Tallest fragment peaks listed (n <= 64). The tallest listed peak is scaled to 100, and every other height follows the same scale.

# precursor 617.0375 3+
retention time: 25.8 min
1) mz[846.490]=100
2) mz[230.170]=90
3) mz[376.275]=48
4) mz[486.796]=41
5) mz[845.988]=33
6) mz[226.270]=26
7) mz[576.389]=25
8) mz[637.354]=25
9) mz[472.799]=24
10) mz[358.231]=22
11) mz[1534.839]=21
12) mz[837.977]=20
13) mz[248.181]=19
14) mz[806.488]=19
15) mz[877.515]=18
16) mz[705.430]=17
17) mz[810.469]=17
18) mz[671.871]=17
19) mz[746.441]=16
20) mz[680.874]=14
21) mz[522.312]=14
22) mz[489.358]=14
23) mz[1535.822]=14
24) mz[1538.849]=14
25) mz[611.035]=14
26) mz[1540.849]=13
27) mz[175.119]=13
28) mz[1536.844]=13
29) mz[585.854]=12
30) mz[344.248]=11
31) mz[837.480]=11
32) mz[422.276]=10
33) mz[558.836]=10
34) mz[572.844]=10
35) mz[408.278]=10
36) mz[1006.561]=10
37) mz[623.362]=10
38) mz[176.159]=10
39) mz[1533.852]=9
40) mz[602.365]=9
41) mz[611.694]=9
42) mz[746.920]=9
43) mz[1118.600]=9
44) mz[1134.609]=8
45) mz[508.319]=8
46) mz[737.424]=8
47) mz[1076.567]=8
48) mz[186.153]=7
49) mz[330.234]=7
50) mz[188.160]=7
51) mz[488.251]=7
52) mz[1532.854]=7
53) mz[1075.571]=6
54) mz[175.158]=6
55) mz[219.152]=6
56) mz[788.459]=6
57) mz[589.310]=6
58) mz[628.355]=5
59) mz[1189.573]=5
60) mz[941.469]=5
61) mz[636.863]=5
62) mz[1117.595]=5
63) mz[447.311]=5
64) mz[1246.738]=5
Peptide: (+229.16)-QK(+229.16)QEATESLK(+229.16)
Chance of being right: 0.99
Mods: a TMT 6/10/11-plex tag on the N-terminus, a TMT 6/10/11-plex tag on K2 and a TMT 6/10/11-plex tag on K10
Formula: C72[13C]12H144N17[15N]3O25
Explained intensity: 46%
Backbone bonds with an ion: 9 of 9
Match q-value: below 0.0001
Organism: Homo sapiens
Precursor neutral mass: 1848.091 Da
Labelled peaks: cleaved tag (230.170), a1 (330.234), b1 (358.231), y1 (376.275), b3^2 (422.276), b4^2 (486.796), y2 (489.358), b5^2 (522.312), b6^2 (572.844), y3 (576.389), p-18^3 (611.035), b7-18^2 (628.355), b7^2 (637.354), b8-18^2 (671.871), b8^2 (680.874), y4 (705.430), b9^2 (737.424), y9^2 (746.441), y5-18 (788.459), y5 (806.488), y6 (877.515), y7 (1006.561), y8-17 (1117.595), y8 (1134.609)

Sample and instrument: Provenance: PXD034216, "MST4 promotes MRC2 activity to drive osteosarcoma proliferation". This sample is of Homo sapiens origin. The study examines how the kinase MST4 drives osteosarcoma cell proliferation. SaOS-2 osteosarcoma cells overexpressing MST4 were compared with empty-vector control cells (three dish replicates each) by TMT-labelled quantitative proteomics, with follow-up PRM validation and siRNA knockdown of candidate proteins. The sample: strain: SaOS-2; material: osteosarcoma cells; tmt mix: MST4 overexpression and empty vector control, three replicates each. Proteolytic enzyme: trypsin. The spectra come from Orbitrap Fusion, and fragmentation was by HCD.